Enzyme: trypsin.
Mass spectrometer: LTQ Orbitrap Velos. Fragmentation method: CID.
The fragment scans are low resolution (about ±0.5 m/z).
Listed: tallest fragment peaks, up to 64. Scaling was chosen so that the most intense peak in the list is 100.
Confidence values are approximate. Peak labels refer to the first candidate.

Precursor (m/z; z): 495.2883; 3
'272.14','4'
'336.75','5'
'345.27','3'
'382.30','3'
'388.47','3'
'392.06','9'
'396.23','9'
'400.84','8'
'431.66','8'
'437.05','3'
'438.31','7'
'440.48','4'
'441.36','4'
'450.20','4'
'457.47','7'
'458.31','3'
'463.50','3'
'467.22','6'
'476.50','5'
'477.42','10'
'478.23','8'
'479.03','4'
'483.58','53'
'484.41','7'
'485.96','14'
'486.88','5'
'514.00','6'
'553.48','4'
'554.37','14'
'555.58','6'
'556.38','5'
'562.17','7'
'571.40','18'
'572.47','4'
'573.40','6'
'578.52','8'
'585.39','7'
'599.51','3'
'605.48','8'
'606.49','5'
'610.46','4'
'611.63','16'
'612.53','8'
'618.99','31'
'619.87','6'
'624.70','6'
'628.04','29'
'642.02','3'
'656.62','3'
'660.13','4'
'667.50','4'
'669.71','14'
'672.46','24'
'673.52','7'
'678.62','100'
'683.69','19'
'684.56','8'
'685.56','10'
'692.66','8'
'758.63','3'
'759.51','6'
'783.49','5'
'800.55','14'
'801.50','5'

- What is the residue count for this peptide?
  12 amino acid residues.

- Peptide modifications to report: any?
  Nope.

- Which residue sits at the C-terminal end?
  That is lysine (K).

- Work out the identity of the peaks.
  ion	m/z
y3+	438.31
y4+	585.39
y5+	672.46
y6+	800.55
y6++	400.84
y10++	628.04
y11++	678.62
b5+	571.40
b10++	605.48
y10-H2O++	618.99
b5-NH3+	554.37
b11++ or y11-H2O++	669.71
b5+ iso1	572.47
y5+ iso1	673.52
y6+ iso1	801.50

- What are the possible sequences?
  1) KTVEIIQSFYKK | high

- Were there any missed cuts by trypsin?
  2 in total, after K1 and K11.